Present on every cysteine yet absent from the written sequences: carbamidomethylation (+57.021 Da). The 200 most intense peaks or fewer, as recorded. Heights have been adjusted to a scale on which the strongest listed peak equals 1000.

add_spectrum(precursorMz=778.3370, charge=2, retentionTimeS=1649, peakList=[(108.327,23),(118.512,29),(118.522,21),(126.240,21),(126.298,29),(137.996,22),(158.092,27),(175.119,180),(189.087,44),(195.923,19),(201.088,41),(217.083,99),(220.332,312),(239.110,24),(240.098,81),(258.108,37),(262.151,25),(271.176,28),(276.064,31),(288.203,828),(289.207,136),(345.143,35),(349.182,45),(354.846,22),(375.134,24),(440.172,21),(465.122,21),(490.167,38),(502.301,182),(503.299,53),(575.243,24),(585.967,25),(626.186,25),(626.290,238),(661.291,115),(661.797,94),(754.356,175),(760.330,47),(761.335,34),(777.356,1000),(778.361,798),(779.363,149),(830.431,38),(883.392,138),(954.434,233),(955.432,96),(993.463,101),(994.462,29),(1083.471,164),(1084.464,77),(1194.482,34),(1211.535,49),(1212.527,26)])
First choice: SEQQEAEQGGYSSR - 99%
Modified residues: none
Molecular formula: C61H94N20O28
Monoisotopic mass: 1554.6546 Da
Explained intensity: 31%
Bond coverage: 10 of 13
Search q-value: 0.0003
Protein match: Heat shock protein 22 (Hsp22, P02515)
Residues: 92-105
Observed mass: 1554.659 Da
Stretches of unproven order: S1-E2, G9-Y11
Peak identities: y1-NH3+ = 158.092, y1+ = 175.119, a2+ = 189.087, EA internal = 201.088, b2+ = 217.083, EQ-H2O internal = 240.098, EQ internal = 258.108, y2+ = 262.151, b3+ = 345.143, y3+ = 349.182, y6+ = 626.290, y12-H2O++ = 661.291, y12-H2O++ isotope = 661.797, y7+ = 754.356, y8+ = 883.392, y9+ = 954.434, y9+ isotope = 955.432, y10+ = 1083.471, y11+ = 1211.535

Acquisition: The sample comes from Drosophila melanogaster. Recorded for this sample: material: flight muscle. Proteolytic enzyme: trypsin. Instrument = Q Exactive HF; fragmentation = HCD.